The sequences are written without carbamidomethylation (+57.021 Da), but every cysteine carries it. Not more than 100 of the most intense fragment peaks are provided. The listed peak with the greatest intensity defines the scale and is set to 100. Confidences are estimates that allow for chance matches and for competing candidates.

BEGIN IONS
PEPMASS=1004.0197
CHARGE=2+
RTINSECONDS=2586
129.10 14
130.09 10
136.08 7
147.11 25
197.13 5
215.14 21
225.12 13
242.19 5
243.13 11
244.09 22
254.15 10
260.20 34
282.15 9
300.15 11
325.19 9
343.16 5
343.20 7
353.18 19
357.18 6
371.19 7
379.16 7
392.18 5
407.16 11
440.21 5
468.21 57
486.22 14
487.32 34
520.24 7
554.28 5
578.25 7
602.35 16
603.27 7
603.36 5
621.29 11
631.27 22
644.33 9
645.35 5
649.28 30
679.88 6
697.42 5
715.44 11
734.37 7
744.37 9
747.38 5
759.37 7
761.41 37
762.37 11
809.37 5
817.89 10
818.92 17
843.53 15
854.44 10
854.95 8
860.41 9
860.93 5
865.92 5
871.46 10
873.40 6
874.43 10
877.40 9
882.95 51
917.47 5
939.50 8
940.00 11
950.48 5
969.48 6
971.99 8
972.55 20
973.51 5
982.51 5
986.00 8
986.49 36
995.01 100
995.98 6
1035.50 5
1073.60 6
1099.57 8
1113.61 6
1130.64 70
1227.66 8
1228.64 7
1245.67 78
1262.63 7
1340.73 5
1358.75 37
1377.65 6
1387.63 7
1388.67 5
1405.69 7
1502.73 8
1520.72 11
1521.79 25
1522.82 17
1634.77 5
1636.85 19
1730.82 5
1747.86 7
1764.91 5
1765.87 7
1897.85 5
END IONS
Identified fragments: y1+ +K = 147.11 | y2+ +I = 260.20 | y4+ +NI = 487.32 | y5+ +D = 602.35 | y6+ +I = 715.44 | y7+ +K = 843.53 | y9+ +TE = 1073.60 | y10+ +G = 1130.64 | y11+ +D = 1245.67 | y12+ +I = 1358.75 | y12++ = 679.88 | y13+ +Y = 1521.79 | y13++ = 761.41 | y14+ +D = 1636.85 | y14++ = 818.92 | y15++ +A = 854.44 | y16+ +G = 1764.91 | y16++ = 882.95 | y17++ +L = 939.50 | b2+ +EL = 243.13 | b3+ +G = 300.15 | b4+ +A = 371.19 | b5+ +D = 486.22 | b6+ +Y = 649.28 | b7+ +I = 762.37 | b8+ +D = 877.40 | b13+ = 1405.69 | b14+ +D = 1520.72 | b15+ +N = 1634.77 | b15++ = 817.89 | b16+ +I = 1747.86 | b16++ = 874.43 | y1-H2O+ = 129.10 | y1-NH3+ = 130.09 | y2-H2O+ = 242.19 | y6-H2O+ = 697.42 | y10-NH3+ = 1113.61 | y11-H2O+ = 1227.66 | y11-NH3+ = 1228.64 | y12-H2O+ = 1340.73 | b2-H2O+ = 225.12 | b3-H2O+ = 282.15 | b4-H2O+ = 353.18 | b5-H2O+ = 468.21 | b6-H2O+ = 631.27 | b7-H2O+ = 744.37 | b13-NH3+ = 1388.67 | b15-NH3++ = 809.37 | b16-NH3+ = 1730.82 | b16-NH3++ = 865.92 | a2+ = 215.14 | a4+ = 343.20 | a6+ = 621.29 | a7+ = 734.37 | p-H2O++ = 995.01 | internal GAD = 244.09 | internal LGAD = 357.18 | internal GADY = 407.16 | immonium Y = 136.08
Candidates:
* ELGADYIDGTEKIDNIIK 99%
PTMs: none
Calculated mass: 2006.0208 Da
Precursor error: +2.0 ppm
Bonds covered: 16 of 17
Observed mass: 2006.025 Da

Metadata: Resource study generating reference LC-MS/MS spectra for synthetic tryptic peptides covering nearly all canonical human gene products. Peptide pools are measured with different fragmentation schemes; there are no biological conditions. Conditions of this sample: run type: standard. Fragmentation technique: HCD. The sample consists of synthetic peptides.